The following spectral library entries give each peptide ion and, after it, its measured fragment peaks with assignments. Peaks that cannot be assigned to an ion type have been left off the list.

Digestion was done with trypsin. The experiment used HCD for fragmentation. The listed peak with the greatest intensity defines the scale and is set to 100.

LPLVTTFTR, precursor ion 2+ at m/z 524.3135
[112.088:3] = imm(R-NH3)
[120.081:46] = imm(F)
[129.114:2] = imm(R)
[158.094:6] = y1-NH3
[175.120:27] = y1
[183.150:85] = a2
[185.166:9] = int. LV-CO
[201.124:5] = int. VT
[211.145:81] = b2
[213.161:4] = int. LV
[249.125:4] = int. TF
[259.143:4] = y2-NH3
[276.164:3] = y2
[310.214:16] = int. PLV
[324.229:13] = b3
[406.210:5] = y3-NH3
[423.237:4] = y3
[467.772:16] = y8++
[607.319:2] = y5-H2O
[625.333:76] = y5
[724.402:100] = y6
[820.457:2] = y7-NH3
[837.486:73] = y7
[934.539:26] = y8
How sure: 99%

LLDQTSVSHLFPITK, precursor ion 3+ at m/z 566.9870
[110.072:10] = imm(H)
[120.081:26] = imm(F)
[129.103:29] = y1-H2O
[130.087:13] = y1-NH3
[147.113:26] = y1
[183.150:6] = int. PI-CO
[187.110:4] = int. SV
[199.181:100] = a2
[201.125:6] = int. LD-CO
[211.146:6] = int. PI
[216.099:2] = int. DQ-CO
[225.099:3] = int. SH
[227.176:24] = b2
[229.119:8] = int. LD
[230.116:3] = int. QT
[230.151:9] = y2-H2O
[244.094:32] = int. DQ
[245.130:2] = int. FP
[248.162:45] = y2
[251.151:2] = int. HL
[294.183:3] = y5-H2O++
[312.194:7] = int. PIT
[327.132:4] = int. DQT-H2O
[338.183:5] = int. SHL
[342.205:4] = b3
[345.142:6] = int. DQT
[357.176:3] = int. LDQ
[361.247:2] = y3
[428.262:7] = y7++
[458.299:51] = y4
[471.777:5] = y8++
[485.253:5] = int. SHLF
[521.309:2] = y9++
[564.831:6] = y10++
[605.370:19] = y5
[615.348:11] = y11++
[670.381:6] = y12-H2O++
[670.869:10] = y12-NH3++
[679.377:3] = y12++
[718.458:8] = y6
[727.895:2] = y13-H2O++
[728.382:4] = y13-NH3++
[736.892:13] = y13++
[737.400:15] = y13++ isotope
[793.437:5] = y14++
[855.511:9] = y7
[942.544:24] = y8
[981.489:3] = b9
[1041.620:7] = y9
[1128.639:17] = y10
[1229.683:11] = y11
How sure: 99%

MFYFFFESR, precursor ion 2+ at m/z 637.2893
[112.087:4] = imm(R-NH3)
[120.081:100] = imm(F)
[136.076:94] = imm(Y)
[158.093:6] = y1-NH3
[175.120:26] = y1
[245.128:5] = y2-NH3
[251.122:48] = a2
[262.152:12] = y2
[279.117:17] = b2
[442.180:4] = b3
[538.267:11] = y4
[685.332:23] = y5
[832.402:27] = y6
[995.463:32] = y7
[1142.533:8] = y8
How sure: 99%

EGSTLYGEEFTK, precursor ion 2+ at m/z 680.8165
[120.081:69] = imm(F)
[129.103:98] = y1-H2O
[130.087:36] = y1-NH3
[136.076:100] = imm(Y)
[147.113:74] = y1
[159.078:15] = a2
[169.062:13] = b2-H2O
[187.072:20] = b2
[248.161:17] = y2
[256.094:38] = b3-H2O
[274.103:37] = b3
[357.141:12] = b4-H2O
[395.234:16] = y3
[524.281:13] = y4
[710.337:50] = y6
[873.402:73] = y7
[986.494:23] = y8
[1087.552:10] = y9
How sure: 99%